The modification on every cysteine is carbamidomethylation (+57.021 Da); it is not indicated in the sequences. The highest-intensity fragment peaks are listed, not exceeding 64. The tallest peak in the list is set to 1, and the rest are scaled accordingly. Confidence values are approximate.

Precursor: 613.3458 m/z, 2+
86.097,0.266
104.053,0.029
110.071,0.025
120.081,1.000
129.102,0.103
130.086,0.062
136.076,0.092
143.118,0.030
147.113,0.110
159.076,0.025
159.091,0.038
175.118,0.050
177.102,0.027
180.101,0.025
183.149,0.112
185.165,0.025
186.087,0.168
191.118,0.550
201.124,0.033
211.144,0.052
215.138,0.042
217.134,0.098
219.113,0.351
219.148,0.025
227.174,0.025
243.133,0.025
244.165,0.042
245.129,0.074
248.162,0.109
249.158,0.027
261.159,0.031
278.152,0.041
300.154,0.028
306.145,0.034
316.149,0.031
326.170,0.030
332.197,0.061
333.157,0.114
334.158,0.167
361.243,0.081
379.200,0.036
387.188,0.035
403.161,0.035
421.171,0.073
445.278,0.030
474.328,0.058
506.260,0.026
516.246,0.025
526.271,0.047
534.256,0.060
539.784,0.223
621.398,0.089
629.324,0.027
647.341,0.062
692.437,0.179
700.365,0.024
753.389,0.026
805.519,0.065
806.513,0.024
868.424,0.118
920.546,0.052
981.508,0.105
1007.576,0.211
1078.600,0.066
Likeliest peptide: FASDIAFLITK
Estimated probability: 0.99
Modifications: none
Elemental formula: C59H92N12O16
Monoisotopic mass: 1224.6754 Da
Precursor mass error: +1.3 ppm
Explained intensity: 65%
Cleavages seen: 9 of 10
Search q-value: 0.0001
Protein: Uncharacterized protein (PSYICH_LOCUS961, A0A9P0CJQ0)
Location: 478-488
Taxon: Psylliodes chrysocephalus
Measured neutral mass: 1224.677 Da
Residues whose order the peaks leave open: F1-A2
Annotated peaks:
* 86.097 = immonium L/I
* 120.081 = immonium F
* 129.102 = y1-H2O
* 130.086 = y1-NH3
* 147.113 = y1
* 159.076 = AS internal
* 191.118 = a2
* 215.138 = IT internal
* 219.113 = b2
* 227.174 = LI internal
* 248.162 = y2
* 261.159 = FL internal
* 278.152 = a3
* 300.154 = DIA internal
* 306.145 = b3
* 316.149 = SDI internal
* 332.197 = IAF internal
* 361.243 = y3
* 387.188 = ASDI internal
* 403.161 = b4-H2O
* 421.171 = b4
* 445.278 = IAFL internal
* 474.328 = y4
* 506.260 = a5
* 516.246 = b5-H2O
* 534.256 = b5
* 621.398 = y5
* 692.437 = y6
* 805.519 = y7
* 920.546 = y8
* 1007.576 = y9

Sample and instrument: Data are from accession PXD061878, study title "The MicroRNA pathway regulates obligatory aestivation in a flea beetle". The sample was obtained from Psylliodes chrysocephalus. Recorded for this sample: material: whole body, adult females (pool of 4). Protease: trypsin. Instrument and fragmentation method: Q Exactive, HCD.